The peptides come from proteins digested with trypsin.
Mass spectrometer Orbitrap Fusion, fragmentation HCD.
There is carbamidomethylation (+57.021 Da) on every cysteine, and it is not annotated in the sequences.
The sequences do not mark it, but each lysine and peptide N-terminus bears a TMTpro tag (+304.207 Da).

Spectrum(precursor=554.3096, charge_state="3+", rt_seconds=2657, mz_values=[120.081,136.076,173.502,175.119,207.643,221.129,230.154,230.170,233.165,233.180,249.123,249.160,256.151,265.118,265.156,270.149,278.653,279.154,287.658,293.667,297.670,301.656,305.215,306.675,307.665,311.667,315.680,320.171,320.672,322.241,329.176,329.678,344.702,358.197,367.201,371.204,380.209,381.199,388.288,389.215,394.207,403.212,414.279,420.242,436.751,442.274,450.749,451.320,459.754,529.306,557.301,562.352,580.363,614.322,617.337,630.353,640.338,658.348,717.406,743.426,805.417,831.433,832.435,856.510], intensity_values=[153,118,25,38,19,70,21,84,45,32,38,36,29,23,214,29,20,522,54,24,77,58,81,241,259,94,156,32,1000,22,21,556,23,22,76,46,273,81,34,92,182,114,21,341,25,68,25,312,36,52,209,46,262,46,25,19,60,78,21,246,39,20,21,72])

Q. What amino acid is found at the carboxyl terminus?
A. K, that is, lysine.

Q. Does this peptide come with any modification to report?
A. Modifications to report: none.

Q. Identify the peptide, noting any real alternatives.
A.
#1 DHTFLYEK: 0.99

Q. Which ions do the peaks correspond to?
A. 120.081 = imm. F; 136.076 = imm. Y; 221.129 = int. TF-CO; 249.123 = int. TF; 270.149 = b2-H2O^2; 279.154 = b2^2; 305.215 = intact tag; 320.672 = b3-H2O^2; 329.678 = b3^2; 394.207 = b4-H2O^2; 403.212 = b4^2; 420.242 = b1; 450.749 = b5-H2O^2; 451.320 = y1; 459.754 = b5^2; 529.306 = a2; 557.301 = b2; 562.352 = y2-H2O; 580.363 = y2; 630.353 = a3; 640.338 = b3-H2O; 658.348 = b3; 743.426 = y3; 805.417 = b4; 856.510 = y4

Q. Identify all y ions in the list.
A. y1, y2, y3 and y4.

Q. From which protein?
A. Similar to HSPC288 (Predicted), isoform CRA_b (Erg28, A6JE40), residues 29 to 36 (other genes whose proteins hold it: 1).